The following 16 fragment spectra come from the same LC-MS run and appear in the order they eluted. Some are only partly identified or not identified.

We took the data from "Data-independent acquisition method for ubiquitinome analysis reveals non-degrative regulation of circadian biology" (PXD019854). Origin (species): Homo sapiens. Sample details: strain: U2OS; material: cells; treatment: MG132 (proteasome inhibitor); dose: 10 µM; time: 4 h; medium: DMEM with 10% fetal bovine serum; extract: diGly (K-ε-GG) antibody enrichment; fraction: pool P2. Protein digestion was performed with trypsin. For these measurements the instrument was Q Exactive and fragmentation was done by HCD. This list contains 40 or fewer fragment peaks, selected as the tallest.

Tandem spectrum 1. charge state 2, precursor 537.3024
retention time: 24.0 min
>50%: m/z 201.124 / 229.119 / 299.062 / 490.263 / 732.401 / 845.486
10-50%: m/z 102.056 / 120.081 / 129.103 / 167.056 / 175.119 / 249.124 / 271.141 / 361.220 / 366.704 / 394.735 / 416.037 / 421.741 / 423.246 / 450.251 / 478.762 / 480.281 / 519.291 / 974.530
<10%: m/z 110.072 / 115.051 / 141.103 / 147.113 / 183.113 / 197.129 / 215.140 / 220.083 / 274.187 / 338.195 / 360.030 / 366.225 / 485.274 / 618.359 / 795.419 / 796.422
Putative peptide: VEIK(gg)ESVR (confidence 99%)
Fragment matches:
175.119,y1
274.187,y2
361.220,y3
490.263,y4
732.401,y5
366.704,y5²⁺
845.486,y6
423.246,y6²⁺
974.530,y7
229.119,b2
450.251,b7²⁺
478.762,y7-H2O²⁺
201.124,a2
485.274,internal EIK(gg)
102.056,Imm-E

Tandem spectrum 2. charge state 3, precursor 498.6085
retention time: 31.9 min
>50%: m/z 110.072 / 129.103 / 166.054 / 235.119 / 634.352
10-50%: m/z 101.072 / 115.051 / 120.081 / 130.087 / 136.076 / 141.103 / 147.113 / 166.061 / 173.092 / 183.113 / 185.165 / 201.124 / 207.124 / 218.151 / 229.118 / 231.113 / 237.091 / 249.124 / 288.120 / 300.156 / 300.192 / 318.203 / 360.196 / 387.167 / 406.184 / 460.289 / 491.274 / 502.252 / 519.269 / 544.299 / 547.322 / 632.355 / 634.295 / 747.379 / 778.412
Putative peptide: LDPHGGGLLSSK(gg)AK (confidence 99%)
Fragment matches:
147.113,y1
218.151,y2
460.289,y3
547.322,y4
634.352,y5
229.118,b2
634.295,b7
747.379,b8
129.103,y1-H2O
130.087,y1-NH3
201.124,a2
406.184,internal PHGGG
519.269,internal PHGGGL
110.072,Imm-H

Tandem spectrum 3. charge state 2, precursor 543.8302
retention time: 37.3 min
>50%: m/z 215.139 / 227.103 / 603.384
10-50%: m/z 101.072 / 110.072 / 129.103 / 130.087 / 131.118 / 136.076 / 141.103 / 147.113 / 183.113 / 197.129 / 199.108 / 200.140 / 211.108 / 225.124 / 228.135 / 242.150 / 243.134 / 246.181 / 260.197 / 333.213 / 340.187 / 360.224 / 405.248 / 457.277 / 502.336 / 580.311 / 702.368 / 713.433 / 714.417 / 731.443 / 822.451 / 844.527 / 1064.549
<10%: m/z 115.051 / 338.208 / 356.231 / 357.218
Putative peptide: ELLQTK(gg)LK (confidence 75%); else EIIQTK(gg)LK (confidence 20%)
The I/L forms fit the peaks equally well.
Fragment matches (best match):
147.113,y1
260.197,y2
502.336,y3
603.384,y4
731.443,y5
844.527,y6
243.134,b2
129.103,y1-H2O
130.087,y1-NH3
713.433,y5-H2O
714.417,y5-NH3
357.218,y5-H2O²⁺
225.124,b2-H2O
338.208,b3-H2O
215.139,a2
242.150,internal LQ
356.231,internal K(gg)L
457.277,internal TK(gg)L
101.072,Imm-Q

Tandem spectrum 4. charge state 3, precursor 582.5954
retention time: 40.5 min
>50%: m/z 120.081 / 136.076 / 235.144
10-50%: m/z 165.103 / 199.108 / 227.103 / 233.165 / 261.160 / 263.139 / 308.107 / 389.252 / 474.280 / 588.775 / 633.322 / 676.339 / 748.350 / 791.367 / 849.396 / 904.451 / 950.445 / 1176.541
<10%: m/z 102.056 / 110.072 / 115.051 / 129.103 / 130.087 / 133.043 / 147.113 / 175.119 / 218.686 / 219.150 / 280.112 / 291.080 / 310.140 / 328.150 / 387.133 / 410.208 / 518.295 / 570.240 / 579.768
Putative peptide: YVFC(cam)PETTDDEK(gg)K (confidence 99%)
Fragment matches:
147.113,y1
389.252,y2
518.295,y3
633.322,y4
748.350,y5
849.396,y6
950.445,y7
1176.541,y9
588.775,y9²⁺
263.139,b2
410.208,b3
570.240,b4
129.103,y1-H2O
130.087,y1-NH3
579.768,y9-H2O²⁺
235.144,a2
199.108,internal PE-CO
227.103,internal PE
280.112,internal FC(cam)-CO
308.107,internal FC(cam)
310.140,internal PET-H2O
328.150,internal PET
387.133,internal C(cam)PE
102.056,Imm-E
120.081,Imm-F
133.043,Imm-C(cam)
136.076,Imm-Y

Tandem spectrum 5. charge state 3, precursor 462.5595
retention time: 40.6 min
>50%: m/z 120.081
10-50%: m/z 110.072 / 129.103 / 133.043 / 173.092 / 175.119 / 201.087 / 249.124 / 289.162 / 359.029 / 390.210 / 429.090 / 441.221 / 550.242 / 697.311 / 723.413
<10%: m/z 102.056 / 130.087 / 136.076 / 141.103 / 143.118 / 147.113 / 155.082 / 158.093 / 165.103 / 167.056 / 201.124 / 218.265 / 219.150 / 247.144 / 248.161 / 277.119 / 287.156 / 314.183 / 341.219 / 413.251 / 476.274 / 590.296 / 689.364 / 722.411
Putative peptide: FEK(gg)AVFC(cam)TGGR (confidence 99%)
Fragment matches:
175.119,y1
289.162,y3
390.210,y4
550.242,y5
697.311,y6
277.119,b2
590.296,b4
689.364,b5
158.093,y1-NH3
249.124,a2
219.150,internal VF-CO
247.144,internal VF
314.183,internal K(gg)A
413.251,internal K(gg)AV
102.056,Imm-E
120.081,Imm-F
133.043,Imm-C(cam)

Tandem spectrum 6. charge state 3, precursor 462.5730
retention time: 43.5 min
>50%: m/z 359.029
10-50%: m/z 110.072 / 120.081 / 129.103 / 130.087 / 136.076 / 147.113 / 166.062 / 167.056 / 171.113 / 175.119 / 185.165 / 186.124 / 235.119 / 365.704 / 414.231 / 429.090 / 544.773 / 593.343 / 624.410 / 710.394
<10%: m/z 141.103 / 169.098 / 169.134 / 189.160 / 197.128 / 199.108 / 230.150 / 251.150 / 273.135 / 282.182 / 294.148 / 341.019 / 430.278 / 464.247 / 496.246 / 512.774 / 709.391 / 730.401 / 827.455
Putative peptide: VPTPHFHYIM(ox)K (confidence 99%)
Fragment matches:
147.113,y1
294.148,y2
496.246,y7²⁺
544.773,y8²⁺
197.128,b2
129.103,y1-H2O
130.087,y1-NH3
230.150,y2-CH4SO
464.247,y7-CH4SO²⁺
512.774,y8-CH4SO²⁺
169.134,a2
110.072,Imm-H
120.081,Imm-F
136.076,Imm-Y

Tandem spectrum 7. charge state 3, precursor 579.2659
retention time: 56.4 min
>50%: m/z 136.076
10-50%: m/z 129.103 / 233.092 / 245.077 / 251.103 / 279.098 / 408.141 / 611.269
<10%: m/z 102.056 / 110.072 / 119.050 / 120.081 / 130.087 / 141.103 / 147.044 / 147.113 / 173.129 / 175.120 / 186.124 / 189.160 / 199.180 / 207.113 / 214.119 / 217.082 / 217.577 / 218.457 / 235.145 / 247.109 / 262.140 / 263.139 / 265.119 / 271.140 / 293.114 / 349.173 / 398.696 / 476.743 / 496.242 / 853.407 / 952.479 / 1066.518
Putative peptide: YDEYVNVK(gg)DFSDK (confidence 99%)
Fragment matches:
147.113,y1
262.140,y2
349.173,y3
496.242,y4
611.269,y5
853.407,y6
952.479,y7
476.743,y7²⁺
1066.518,y8
279.098,b2
408.141,b3
129.103,y1-H2O
130.087,y1-NH3
251.103,a2
186.124,internal VN-CO
214.119,internal VN
217.082,internal DE-CO
235.145,internal YV-CO
245.077,internal DE
263.139,internal YV
265.119,internal EY-CO
293.114,internal EY
102.056,Imm-E
120.081,Imm-F
136.076,Imm-Y

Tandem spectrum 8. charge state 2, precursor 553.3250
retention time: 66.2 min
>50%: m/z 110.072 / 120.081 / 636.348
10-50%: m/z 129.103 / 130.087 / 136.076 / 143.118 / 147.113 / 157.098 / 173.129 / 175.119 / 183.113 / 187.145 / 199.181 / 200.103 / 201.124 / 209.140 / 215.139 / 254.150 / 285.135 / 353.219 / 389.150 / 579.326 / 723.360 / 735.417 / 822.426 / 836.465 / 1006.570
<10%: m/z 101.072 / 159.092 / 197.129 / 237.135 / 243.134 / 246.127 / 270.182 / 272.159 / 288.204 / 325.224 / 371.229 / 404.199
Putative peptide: VGLTVGYQIR (confidence 99%)
Fragment matches:
175.119,y1
288.204,y2
579.326,y4
636.348,y5
735.417,y6
836.465,y7
1006.570,y9
157.098,b2
270.182,b3
371.229,b4
353.219,b4-H2O
129.103,a2
173.129,internal TV-CO
183.113,internal TV-H2O
187.145,internal LT-CO
197.129,internal LT-H2O
201.124,internal TV
215.139,internal LT
254.150,internal GLT-H2O
272.159,internal GLT
101.072,Imm-Q
136.076,Imm-Y

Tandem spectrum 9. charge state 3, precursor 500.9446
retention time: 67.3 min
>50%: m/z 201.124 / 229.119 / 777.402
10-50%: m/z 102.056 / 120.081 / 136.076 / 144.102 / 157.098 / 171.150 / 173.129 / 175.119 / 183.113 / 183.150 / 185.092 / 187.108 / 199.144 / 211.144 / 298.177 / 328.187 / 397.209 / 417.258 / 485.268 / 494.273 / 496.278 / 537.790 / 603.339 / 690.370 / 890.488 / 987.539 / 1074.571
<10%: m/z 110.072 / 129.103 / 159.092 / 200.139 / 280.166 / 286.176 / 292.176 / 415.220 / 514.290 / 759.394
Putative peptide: VEVVSPLSSWK(gg)R (confidence 99%)
Fragment matches:
175.119,y1
417.258,y2
603.339,y3
690.370,y4
777.402,y5
890.488,y6
987.539,y7
494.273,y7²⁺
1074.571,y8
537.790,y8²⁺
229.119,b2
328.187,b3
514.290,b5
759.394,y5-H2O
485.268,y7-H2O²⁺
496.278,b5-H2O
201.124,a2
157.098,internal SP-CO
171.150,internal VV-CO
183.150,internal PL-CO
185.092,internal SP
187.108,internal VS
199.144,internal VV
211.144,internal PL
280.166,internal SPL-H2O
286.176,internal VVS
298.177,internal SPL
415.220,internal EVVS
102.056,Imm-E
159.092,Imm-W

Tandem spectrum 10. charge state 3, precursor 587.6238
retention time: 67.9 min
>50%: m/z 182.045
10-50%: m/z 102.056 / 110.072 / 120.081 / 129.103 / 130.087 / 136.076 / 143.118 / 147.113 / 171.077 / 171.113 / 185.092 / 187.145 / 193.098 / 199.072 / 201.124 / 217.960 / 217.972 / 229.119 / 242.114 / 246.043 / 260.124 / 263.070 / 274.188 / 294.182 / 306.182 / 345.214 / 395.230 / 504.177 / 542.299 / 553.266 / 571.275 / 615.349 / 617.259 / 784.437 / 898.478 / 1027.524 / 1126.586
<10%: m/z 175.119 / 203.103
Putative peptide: DM(ox)TTGIVENK(gg)FTFK (confidence 99%)
Fragment matches:
147.113,y1
294.182,y2
395.230,y3
542.299,y4
784.437,y5
898.478,y6
1027.524,y7
1126.586,y8
263.070,b2
129.103,y1-H2O
130.087,y1-NH3
199.072,b2-CH4SO
504.177,b5-H2O
571.275,b6-CH4SO
617.259,b6-H2O
143.118,internal GI-CO
171.113,internal GI
185.092,internal TT-H2O
201.124,internal VE-CO
203.103,internal TT
229.119,internal VE
242.114,internal TTG-H2O
260.124,internal TTG
102.056,Imm-E
120.081,Imm-F

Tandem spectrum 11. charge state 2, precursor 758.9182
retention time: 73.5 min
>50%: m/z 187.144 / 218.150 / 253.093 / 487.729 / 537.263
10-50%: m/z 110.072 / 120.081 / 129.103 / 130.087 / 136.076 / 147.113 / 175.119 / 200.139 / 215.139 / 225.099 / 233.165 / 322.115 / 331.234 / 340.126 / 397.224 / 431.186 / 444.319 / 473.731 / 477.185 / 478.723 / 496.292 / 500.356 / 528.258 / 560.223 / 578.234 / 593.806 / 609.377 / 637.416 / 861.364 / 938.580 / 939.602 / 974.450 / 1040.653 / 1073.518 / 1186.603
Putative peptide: DHSHTPWIVIIAK (confidence 99%)
Fragment matches:
147.113,y1
218.150,y2
331.234,y3
444.319,y4
939.602,y8
1040.653,y9
253.093,b2
340.126,b3
477.185,b4
578.234,b5
861.364,b7
431.186,b7²⁺
974.450,b8
487.729,b8²⁺
1073.518,b9
537.263,b9²⁺
1186.603,b10
593.806,b10²⁺
129.103,y1-H2O
130.087,y1-NH3
200.139,y2-H2O
322.115,b3-H2O
560.223,b5-H2O
478.723,b8-H2O²⁺
528.258,b9-H2O²⁺
225.099,a2
397.224,internal PWI
496.292,internal PWIV
609.377,internal PWIVI
110.072,Imm-H

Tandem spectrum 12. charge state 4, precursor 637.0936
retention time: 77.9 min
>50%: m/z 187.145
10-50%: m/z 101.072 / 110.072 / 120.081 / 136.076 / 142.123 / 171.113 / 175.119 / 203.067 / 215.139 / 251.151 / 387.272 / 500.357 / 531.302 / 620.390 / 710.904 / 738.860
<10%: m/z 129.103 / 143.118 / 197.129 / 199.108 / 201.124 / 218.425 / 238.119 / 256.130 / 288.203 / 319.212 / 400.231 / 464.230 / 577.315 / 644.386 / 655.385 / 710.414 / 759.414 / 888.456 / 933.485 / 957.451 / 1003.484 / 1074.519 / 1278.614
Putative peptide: LTQAAVETHLQHLGIGGELIM(ox)AAR (confidence 60%)
Fragment matches:
175.119,y1
464.230,y4
577.315,y5
933.485,y9
215.139,b2
400.231,y4-CH4SO
197.129,b2-H2O
187.145,a2
101.072,Imm-Q
110.072,Imm-H

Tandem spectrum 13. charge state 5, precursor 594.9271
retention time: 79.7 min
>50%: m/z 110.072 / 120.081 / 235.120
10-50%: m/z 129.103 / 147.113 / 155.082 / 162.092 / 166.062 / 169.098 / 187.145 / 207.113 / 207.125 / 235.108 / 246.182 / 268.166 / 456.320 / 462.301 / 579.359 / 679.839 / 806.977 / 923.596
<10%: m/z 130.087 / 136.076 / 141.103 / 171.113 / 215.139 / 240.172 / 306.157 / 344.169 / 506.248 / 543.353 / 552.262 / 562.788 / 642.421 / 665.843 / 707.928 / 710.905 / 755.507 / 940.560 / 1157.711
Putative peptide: FSPHM(ox)VAPAHPGLPTSGIPHPAIVSPIVK (confidence 90%)
Fragment matches:
147.113,y1
246.182,y2
456.320,y4
543.353,y5
642.421,y6
755.507,y7
923.596,y9
462.301,y9²⁺
1157.711,y11
579.359,y11²⁺
707.928,y14²⁺
806.977,y16²⁺
940.560,y19²⁺
235.108,b2
679.839,b13²⁺
129.103,y1-H2O
130.087,y1-NH3
552.262,b5-CH4SO
207.113,a2
141.103,internal AP-CO
155.082,internal PG
169.098,internal AP
171.113,internal VA
207.125,internal PH-CO
235.120,internal PH
268.166,internal VAP
306.157,internal PAH
110.072,Imm-H
120.081,Imm-F

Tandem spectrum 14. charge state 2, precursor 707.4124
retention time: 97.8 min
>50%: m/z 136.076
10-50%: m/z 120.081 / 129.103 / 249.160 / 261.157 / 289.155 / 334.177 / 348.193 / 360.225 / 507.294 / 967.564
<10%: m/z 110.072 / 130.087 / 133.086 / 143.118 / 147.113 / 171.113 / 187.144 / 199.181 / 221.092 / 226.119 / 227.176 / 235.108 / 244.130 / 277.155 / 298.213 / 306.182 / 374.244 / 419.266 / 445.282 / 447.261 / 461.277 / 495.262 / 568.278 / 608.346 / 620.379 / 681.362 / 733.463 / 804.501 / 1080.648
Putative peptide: IGYIYALLFVNK (confidence 99%)
Fragment matches:
147.113,y1
261.157,y2
360.225,y3
507.294,y4
620.379,y5
733.463,y6
804.501,y7
967.564,y8
1080.648,y9
171.113,b2
334.177,b3
447.261,b4
681.362,b6
129.103,y1-H2O
130.087,y1-NH3
244.130,y2-NH3
143.118,a2
306.182,a3
419.266,a4
199.181,internal LL-CO
221.092,internal GY
227.176,internal LL
235.108,internal YA
249.160,internal YI-CO
277.155,internal YI
298.213,internal ALL
348.193,internal IYA
374.244,internal LLF
445.282,internal ALLF
461.277,internal IYAL
120.081,Imm-F
136.076,Imm-Y

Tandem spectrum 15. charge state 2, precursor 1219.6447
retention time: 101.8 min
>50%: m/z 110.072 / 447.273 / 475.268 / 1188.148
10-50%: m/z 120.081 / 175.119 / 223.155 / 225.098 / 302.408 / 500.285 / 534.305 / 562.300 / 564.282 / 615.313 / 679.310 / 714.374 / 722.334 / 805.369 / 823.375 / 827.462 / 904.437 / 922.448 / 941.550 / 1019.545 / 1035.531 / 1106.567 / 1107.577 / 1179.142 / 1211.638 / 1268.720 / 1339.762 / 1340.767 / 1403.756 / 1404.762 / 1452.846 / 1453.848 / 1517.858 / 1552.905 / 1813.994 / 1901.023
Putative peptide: (pyro)-QLLHSC(cam)TVIATNILLVDEIM(ox)R (confidence 99%)
Fragment matches:
175.119,y1
564.282,y4
679.310,y5
1403.756,y12
1107.577,y19²⁺
475.268,b4
562.300,b5
722.334,b6
823.375,b7
922.448,b8
1035.531,b9
1106.567,b10
500.285,y4-CH4SO
615.313,y5-CH4SO
714.374,y6-CH4SO
827.462,y7-CH4SO
1268.720,y11-CH4SO
1339.762,y12-CH4SO
1452.846,y13-CH4SO
805.369,b7-H2O
904.437,b8-H2O
447.273,a4
534.305,a5
225.098,internal HS
110.072,Imm-H
1404.762,y12 iso1

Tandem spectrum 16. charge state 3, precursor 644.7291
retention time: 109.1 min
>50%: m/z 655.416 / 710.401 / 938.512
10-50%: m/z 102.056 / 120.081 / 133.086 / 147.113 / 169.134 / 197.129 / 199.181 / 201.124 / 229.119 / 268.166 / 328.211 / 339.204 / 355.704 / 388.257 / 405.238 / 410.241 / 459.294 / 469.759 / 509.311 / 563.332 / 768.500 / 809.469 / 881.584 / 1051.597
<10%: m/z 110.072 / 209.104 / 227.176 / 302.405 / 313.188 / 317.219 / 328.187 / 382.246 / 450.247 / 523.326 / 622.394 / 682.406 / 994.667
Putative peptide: HALAGLFVEILIPVAAAVK (confidence 99%)
Fragment matches:
147.113,y1
317.219,y3
388.257,y4
459.294,y5
655.416,y7
328.211,y7²⁺
768.500,y8
881.584,y9
994.667,y10
209.104,b2
450.247,b5
563.332,b6
710.401,b7
355.704,b7²⁺
809.469,b8
405.238,b8²⁺
938.512,b9
469.759,b9²⁺
1051.597,b10
682.406,a7
169.134,internal PV-CO
197.129,internal PV
199.181,internal IL-CO
201.124,internal VE-CO
227.176,internal IL
229.119,internal VE
268.166,internal PVA
313.188,internal ALAG
339.204,internal PVAA
410.241,internal PVAAA
509.311,internal PVAAAV
102.056,Imm-E
110.072,Imm-H
120.081,Imm-F